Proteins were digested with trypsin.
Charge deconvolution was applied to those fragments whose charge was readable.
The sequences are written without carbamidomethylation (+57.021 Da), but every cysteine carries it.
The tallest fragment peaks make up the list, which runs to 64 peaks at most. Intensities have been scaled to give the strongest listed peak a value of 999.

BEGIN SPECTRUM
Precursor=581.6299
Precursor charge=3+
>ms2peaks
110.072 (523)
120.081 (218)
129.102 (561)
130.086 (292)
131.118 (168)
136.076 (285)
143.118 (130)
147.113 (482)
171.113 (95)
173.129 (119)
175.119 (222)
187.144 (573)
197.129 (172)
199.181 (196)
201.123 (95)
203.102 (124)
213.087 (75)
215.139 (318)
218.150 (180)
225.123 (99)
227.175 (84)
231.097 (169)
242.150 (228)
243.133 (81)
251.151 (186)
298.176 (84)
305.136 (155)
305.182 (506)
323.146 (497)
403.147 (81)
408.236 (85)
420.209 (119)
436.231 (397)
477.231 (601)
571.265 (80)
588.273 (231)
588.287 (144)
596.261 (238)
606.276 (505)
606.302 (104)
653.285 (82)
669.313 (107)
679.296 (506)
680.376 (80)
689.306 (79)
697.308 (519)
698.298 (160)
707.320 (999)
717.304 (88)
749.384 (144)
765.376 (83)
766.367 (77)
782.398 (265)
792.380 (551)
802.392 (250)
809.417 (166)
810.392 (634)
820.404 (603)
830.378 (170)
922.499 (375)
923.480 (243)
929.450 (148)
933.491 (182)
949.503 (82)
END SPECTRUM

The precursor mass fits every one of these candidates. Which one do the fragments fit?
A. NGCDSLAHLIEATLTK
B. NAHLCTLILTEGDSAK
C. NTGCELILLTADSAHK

Candidate B.

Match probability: 0.99
Interpreted peaks:
147.11	y1
218.15	y2
305.18	y3
420.21	y4
477.23	y5
606.28	y6
707.32	y7
820.40	y8
933.49	y9
323.15	b3
436.23	b4
596.26	b5
697.31	b6
810.39	b7
923.48	b8
129.10	y1-H2O
130.09	y1-NH3
201.12	y2-NH3
689.31	y7-H2O
802.39	y8-H2O
305.14	b3-H2O
679.30	b6-H2O
792.38	b7-H2O
408.24	a4
669.31	a6
782.40	a7
187.14	TL-CO internal
197.13	TL-H2O internal
199.18	LI-CO internal
203.10	TE-CO internal
213.09	TE-H2O internal
215.14	TL internal
227.18	LI internal
231.10	TE internal
251.15	HL internal
403.15	TEGD internal
110.07	H immonium